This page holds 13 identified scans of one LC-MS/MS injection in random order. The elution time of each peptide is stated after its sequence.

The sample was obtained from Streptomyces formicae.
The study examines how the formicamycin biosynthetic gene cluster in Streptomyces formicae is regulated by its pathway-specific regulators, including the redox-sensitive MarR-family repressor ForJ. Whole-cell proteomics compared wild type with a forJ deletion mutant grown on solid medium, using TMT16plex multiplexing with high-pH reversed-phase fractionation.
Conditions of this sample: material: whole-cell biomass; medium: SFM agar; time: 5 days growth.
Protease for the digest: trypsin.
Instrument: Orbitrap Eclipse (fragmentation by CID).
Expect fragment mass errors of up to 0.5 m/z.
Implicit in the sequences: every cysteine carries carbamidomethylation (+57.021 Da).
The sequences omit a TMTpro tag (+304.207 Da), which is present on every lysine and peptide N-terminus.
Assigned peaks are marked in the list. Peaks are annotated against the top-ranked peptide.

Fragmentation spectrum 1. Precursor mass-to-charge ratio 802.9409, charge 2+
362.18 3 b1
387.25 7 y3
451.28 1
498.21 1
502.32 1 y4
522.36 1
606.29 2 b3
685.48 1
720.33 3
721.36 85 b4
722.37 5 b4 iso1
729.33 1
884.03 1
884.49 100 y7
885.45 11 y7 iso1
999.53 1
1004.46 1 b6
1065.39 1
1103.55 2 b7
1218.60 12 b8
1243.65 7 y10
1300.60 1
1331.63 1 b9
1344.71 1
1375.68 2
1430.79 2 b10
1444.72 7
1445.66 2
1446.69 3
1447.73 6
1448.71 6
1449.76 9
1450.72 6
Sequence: GPFDPWVDIVR
Probability correct: 0.99
Recorded at 96.0 min

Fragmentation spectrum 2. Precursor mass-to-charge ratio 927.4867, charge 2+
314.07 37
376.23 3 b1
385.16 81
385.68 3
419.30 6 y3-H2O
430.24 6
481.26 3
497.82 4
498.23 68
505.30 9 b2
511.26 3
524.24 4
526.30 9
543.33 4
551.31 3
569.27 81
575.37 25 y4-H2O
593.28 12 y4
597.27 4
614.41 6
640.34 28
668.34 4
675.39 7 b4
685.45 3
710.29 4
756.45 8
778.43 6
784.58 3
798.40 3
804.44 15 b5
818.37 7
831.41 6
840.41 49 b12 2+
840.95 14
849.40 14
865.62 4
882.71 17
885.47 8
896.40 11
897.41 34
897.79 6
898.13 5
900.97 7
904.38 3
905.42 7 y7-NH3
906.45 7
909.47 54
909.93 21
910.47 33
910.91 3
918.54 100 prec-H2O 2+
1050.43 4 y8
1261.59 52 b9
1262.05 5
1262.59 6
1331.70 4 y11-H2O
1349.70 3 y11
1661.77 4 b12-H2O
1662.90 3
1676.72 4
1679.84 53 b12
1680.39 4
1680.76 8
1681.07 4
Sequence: AELGEQTLDRFDR
Probability correct: 0.99
Recorded at 64.1 min

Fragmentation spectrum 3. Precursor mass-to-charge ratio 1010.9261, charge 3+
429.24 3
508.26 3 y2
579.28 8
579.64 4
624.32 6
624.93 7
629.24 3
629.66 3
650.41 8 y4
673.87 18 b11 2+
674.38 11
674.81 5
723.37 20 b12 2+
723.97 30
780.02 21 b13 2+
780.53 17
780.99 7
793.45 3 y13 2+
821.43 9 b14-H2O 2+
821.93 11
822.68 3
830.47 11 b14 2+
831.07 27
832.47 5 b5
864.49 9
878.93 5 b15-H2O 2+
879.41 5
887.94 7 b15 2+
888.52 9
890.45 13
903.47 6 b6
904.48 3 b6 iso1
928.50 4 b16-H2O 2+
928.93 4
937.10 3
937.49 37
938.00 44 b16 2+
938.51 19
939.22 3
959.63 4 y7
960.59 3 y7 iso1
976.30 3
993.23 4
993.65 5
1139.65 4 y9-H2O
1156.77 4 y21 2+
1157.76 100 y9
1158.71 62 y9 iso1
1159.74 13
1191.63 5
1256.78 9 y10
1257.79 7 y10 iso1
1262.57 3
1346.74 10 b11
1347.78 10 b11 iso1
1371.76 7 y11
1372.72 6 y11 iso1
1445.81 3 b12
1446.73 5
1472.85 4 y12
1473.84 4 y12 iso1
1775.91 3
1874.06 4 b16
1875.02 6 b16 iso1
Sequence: ATEILASAEGVVLTDVPTPLVAAGK
Probability correct: 0.99
Recorded at 106.0 min

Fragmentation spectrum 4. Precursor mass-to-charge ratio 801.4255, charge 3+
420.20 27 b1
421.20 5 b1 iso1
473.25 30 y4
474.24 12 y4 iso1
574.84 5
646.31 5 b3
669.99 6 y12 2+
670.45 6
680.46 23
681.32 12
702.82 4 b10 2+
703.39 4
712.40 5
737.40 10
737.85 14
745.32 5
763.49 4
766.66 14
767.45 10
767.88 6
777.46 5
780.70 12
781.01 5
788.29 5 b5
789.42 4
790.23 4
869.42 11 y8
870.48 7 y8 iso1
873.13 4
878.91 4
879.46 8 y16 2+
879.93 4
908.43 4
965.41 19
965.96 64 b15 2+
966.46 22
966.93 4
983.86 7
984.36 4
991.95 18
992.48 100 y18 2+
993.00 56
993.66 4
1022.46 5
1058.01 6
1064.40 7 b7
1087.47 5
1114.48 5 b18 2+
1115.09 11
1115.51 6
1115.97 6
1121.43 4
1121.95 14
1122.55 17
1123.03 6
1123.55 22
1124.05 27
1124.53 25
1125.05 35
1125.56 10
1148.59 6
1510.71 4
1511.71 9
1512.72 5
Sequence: DPEAAFEALREPLADLANR
Probability correct: 0.99
Recorded at 93.8 min

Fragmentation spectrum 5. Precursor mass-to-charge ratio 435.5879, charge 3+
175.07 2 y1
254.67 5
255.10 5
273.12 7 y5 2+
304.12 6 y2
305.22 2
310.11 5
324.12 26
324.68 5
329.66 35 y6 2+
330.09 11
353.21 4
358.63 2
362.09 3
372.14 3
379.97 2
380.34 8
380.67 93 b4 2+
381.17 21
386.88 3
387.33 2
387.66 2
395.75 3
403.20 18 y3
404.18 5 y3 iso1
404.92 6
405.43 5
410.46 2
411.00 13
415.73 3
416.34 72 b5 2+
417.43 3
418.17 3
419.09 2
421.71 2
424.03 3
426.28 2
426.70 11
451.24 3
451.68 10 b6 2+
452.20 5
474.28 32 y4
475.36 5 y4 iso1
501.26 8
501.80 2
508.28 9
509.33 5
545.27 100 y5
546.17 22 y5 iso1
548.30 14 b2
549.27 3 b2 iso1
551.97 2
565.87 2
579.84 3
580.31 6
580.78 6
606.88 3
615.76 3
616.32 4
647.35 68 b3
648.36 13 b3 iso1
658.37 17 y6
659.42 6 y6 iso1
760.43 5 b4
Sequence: ENVIAAVER
Probability correct: 0.99
Recorded at 63.6 min

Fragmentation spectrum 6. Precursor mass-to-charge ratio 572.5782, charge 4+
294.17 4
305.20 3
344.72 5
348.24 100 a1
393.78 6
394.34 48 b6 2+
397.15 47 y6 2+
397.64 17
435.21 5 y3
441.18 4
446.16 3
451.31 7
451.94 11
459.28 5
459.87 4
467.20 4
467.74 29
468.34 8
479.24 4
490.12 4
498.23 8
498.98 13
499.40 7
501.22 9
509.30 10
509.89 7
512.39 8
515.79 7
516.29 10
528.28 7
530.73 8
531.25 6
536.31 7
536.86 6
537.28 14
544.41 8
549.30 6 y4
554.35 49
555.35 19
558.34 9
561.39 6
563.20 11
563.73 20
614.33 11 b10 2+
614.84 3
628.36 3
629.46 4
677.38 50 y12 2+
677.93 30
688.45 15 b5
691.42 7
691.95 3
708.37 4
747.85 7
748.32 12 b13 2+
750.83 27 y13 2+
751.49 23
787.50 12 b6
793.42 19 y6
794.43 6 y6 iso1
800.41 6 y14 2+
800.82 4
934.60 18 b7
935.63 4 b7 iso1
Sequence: AAGALVFPPVPGLPFNPYR
Probability correct: 0.99
Recorded at 103.8 min

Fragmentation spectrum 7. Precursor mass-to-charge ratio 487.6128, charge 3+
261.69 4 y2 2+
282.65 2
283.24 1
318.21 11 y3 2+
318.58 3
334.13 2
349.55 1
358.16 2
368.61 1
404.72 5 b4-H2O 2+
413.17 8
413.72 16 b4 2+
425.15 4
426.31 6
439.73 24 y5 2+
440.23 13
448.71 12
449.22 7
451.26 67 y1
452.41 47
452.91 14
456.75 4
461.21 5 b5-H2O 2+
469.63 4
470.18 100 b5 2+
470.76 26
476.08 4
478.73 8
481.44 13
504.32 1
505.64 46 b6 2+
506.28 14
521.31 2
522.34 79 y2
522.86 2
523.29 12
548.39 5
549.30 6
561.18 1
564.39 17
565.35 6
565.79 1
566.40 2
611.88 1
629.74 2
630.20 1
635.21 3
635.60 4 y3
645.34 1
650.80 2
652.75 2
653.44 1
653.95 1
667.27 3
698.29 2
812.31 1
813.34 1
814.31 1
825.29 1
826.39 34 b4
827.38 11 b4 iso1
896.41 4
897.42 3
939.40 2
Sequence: YDDQIAK
Probability correct: 0.99
Recorded at 55.0 min

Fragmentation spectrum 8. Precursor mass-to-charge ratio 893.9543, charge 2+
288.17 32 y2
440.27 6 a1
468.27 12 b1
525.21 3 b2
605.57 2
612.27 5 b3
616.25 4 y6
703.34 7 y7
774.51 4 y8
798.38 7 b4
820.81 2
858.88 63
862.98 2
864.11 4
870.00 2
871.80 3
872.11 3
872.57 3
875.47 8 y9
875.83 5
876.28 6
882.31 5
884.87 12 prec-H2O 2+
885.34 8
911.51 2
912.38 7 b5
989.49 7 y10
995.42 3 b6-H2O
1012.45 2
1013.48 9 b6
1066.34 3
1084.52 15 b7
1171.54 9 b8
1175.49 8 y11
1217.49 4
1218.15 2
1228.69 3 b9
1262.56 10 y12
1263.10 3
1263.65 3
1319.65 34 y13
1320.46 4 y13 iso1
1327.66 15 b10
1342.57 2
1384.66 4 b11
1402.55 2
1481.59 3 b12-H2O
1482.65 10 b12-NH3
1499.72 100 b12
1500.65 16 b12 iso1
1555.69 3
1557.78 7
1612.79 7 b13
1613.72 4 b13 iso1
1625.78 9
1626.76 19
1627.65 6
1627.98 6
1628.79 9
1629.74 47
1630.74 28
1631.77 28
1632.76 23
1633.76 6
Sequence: YGSWNTASGVGDLR
Probability correct: 0.99
Recorded at 67.4 min

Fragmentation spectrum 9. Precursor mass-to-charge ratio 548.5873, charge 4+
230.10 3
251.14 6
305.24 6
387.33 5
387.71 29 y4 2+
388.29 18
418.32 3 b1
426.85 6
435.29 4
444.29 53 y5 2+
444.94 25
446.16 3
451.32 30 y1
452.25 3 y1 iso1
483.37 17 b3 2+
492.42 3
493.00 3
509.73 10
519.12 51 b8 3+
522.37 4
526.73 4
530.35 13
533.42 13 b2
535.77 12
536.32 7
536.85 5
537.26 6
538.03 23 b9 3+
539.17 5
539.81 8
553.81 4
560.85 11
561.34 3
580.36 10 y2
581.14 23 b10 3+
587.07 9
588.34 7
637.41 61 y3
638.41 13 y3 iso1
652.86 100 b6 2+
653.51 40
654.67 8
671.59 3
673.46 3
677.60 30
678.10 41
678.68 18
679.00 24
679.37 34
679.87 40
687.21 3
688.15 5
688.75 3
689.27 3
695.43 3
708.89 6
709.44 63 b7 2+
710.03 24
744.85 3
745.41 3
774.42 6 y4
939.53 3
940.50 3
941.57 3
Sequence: LDKPLEIHGEK
Probability correct: 0.99
Recorded at 62.1 min

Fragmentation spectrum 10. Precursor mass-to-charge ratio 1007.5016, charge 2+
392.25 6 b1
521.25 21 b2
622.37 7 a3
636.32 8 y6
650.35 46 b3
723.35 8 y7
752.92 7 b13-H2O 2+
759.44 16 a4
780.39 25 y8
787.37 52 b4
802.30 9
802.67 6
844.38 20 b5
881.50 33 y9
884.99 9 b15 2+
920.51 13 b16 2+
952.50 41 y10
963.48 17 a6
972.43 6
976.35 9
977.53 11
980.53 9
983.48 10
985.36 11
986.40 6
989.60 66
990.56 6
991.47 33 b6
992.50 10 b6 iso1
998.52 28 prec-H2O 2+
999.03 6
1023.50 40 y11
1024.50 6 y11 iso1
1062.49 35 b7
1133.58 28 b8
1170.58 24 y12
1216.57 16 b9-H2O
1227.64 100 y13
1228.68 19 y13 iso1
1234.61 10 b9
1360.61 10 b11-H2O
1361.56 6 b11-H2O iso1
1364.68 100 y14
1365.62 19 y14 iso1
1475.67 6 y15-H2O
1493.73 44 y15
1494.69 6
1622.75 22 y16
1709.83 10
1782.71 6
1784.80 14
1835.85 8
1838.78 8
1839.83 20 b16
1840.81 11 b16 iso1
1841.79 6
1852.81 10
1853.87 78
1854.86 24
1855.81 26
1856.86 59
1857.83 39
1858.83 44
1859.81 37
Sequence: SEEHGFAATGSGSVFAR
Probability correct: 0.99
Recorded at 57.1 min

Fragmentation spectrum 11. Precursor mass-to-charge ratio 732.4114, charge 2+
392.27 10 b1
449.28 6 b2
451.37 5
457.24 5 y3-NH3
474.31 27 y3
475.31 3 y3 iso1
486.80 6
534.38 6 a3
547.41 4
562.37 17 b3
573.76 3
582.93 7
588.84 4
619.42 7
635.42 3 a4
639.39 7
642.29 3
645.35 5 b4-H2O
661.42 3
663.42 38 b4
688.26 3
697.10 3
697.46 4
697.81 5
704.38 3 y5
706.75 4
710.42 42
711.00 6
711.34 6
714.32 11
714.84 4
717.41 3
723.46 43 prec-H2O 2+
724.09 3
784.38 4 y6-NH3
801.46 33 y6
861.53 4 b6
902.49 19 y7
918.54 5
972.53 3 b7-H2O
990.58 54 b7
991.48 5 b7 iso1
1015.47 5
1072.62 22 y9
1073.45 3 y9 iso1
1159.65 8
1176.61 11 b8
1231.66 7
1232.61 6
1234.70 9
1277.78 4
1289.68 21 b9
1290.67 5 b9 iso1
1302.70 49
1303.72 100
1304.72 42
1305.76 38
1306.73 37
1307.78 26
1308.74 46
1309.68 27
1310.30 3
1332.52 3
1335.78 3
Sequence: SGLTPTEWLR
Probability correct: 0.99
Recorded at 79.4 min

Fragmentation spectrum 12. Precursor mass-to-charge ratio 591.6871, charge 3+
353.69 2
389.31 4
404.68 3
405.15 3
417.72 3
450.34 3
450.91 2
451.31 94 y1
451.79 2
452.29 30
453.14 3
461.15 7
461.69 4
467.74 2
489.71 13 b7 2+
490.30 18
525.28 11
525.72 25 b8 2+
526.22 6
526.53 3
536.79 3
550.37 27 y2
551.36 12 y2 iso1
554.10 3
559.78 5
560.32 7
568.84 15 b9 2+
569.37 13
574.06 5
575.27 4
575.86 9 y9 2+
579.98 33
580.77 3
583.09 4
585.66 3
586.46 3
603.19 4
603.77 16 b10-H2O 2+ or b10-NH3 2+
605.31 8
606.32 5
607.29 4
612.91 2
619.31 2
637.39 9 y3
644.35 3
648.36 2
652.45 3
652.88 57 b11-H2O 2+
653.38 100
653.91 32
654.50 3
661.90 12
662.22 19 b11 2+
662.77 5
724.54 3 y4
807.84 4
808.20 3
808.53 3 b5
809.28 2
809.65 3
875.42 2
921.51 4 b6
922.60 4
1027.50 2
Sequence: MTSALIGASSVK
Probability correct: 0.99
Recorded at 72.9 min

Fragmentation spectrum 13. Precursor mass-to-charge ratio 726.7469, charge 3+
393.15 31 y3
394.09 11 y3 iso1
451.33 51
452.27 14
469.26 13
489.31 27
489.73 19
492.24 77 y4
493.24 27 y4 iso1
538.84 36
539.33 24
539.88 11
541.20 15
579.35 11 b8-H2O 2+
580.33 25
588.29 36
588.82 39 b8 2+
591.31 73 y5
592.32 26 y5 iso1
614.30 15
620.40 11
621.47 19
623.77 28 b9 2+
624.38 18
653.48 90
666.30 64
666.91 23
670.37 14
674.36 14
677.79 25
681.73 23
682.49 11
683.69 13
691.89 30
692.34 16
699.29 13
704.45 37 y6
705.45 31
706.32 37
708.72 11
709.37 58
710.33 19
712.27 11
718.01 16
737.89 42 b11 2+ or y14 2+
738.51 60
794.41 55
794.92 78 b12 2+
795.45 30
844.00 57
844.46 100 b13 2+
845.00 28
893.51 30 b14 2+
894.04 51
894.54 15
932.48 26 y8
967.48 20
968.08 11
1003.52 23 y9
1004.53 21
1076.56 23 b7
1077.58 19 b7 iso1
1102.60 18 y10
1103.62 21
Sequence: LWTTNGVVADLLVVM[Oxidation]AR
Probability correct: 0.99
Recorded at 103.1 min